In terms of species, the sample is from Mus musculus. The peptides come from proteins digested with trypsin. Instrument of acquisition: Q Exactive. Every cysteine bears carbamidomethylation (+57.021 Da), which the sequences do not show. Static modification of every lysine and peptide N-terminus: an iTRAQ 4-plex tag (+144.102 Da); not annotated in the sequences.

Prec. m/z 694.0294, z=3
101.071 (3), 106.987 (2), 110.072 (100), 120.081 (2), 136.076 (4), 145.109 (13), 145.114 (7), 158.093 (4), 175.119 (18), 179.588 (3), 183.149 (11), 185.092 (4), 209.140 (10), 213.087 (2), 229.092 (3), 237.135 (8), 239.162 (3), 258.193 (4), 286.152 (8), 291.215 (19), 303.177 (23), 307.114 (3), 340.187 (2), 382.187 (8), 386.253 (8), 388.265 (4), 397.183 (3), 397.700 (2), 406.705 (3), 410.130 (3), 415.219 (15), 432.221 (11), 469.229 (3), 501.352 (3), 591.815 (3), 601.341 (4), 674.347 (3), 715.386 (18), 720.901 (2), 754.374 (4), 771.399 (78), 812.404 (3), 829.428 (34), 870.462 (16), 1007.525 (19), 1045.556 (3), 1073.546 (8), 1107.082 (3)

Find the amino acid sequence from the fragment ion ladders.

Neutral mass 2079.066 Da (precursor m/z 694.0294, 3+).

y ions: C-terminus first, starting mass water plus a proton (19.018):
y1 175.119: +156.101 = R
y2 303.177: +128.058 = Q
y3 432.221: +129.044 = E
y5 674.347: +242.126 = a gap that could be E + L/I
y6 771.399: +97.052 = P
y7 870.462: +99.063 = V
y8 1007.525: +137.063 = H
Final y -> MH+: 1072.55 = residues left unassigned

b ladder, starting at 1.007 for a proton, read from the N-terminus:
b1 258.193: +257.186 = L/I with the terminal +144.10
b2 386.253: +128.060 = Q
b4 601.341: +215.088 = a gap that could be N + T, or Q + S
b5 715.386: +114.045 = N
b6 829.428: +114.042 = N
b8 1073.546: +244.118 = a gap that could be F + P, or L/I + M

From these steps alone: LQ(215.088 Da)NN(244.118 Da)HVP(242.126 Da)EQR. Each L may be isoleucine.

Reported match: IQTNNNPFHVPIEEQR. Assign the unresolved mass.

Gap 215.088 -> TN (215.091)
Gap 244.118 -> PF (244.121)
Gap 242.126 -> IE (242.127)
Its calculated mass is 2079.062 Da, and the precursor gives 2079.066.

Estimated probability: 99%
Ion assignments:
imm. Q 101.071
imm. H 110.072
imm. F 120.081
intact tag 145.109
y(1)-NH3 158.093
y(1) 175.119
internal-HV-CO 209.140
internal-NN 229.092
internal-HV 237.135
b(1) 258.193
y(2)-NH3 286.152
y(2) 303.177
internal-PIE 340.187
internal-PFH 382.187
b(2) 386.253
y(3) 432.221
internal-PIEE 469.229
b(4) 601.341
y(5) 674.347
b(5) 715.386
y(6)-NH3 754.374
y(6) 771.399
b(6)-NH3 812.404
b(6) 829.428
y(7) 870.462
y(8) 1007.525
a(8) 1045.556
b(8) 1073.546